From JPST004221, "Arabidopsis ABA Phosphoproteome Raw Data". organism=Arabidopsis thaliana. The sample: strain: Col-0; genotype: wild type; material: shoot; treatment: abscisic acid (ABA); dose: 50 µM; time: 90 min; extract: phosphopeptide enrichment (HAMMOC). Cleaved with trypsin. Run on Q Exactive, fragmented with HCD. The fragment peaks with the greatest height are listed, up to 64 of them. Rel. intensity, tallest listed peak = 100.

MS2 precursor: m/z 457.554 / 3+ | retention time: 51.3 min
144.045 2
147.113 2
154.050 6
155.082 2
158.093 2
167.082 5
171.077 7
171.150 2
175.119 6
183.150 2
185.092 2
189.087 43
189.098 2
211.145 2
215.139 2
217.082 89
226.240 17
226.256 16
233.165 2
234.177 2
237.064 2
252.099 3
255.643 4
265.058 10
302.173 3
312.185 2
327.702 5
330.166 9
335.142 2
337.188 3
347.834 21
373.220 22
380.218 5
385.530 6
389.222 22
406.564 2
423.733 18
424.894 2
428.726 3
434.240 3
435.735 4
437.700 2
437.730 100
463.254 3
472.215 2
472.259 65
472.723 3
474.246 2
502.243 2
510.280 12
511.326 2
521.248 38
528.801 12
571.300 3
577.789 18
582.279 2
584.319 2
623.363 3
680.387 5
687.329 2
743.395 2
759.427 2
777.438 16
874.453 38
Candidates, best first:
#1 SEIPS(+79.97)PGLHPTR, very high, 99%
Chemical formula: C56H92N17O21P
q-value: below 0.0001
Measured neutral mass: 1369.640 Da
Order taken from the database: S1-E2, P10-T11
Annotated peaks:
144.045 2 unknown
147.113 2 unknown
154.050 6 unknown
155.082 2 PG internal
158.093 2 y1-NH3
167.082 5 unknown
171.077 7 unknown
171.150 2 unknown
175.119 6 y1
183.150 2 IP-CO internal
185.092 2 unknown
189.087 43 a2
189.098 2 unknown
211.145 2 IP internal
215.139 2 unknown
217.082 89 b2
226.240 17 unknown
226.256 16 unknown
233.165 2 unknown
234.177 2 unknown
237.064 2 PS(+79.97)-CO internal
252.099 3 unknown
255.643 4 y4 2+
265.058 10 PS(+79.97) internal
302.173 3 a3
312.185 2 y5 2+
327.702 5 unknown
330.166 9 b3
335.142 2 unknown
337.188 3 unknown
347.834 21 y9 3+
373.220 22 y3
380.218 5 y7-H2O 2+
385.530 6 y10 3+
389.222 22 y7 2+
406.564 2 unknown
423.733 18 y8-H3PO4 2+
424.894 2 prec-H3PO4 3+
428.726 3 unknown
434.240 3 unknown
435.735 4 unknown
437.700 2 unknown
437.730 100 unknown
463.254 3 unknown
472.215 2 unknown
472.259 65 y9-H3PO4 2+
472.723 3 y8 2+
474.246 2 unknown
502.243 2 unknown
510.280 12 y4
511.326 2 unknown
521.248 38 y9 2+
528.801 12 y10-H3PO4 2+
571.300 3 unknown
577.789 18 y10 2+
582.279 2 unknown
584.319 2 unknown
623.363 3 y5
680.387 5 y6
687.329 2 unknown
743.395 2 unknown
759.427 2 y7-H2O
777.438 16 y7
874.453 38 unknown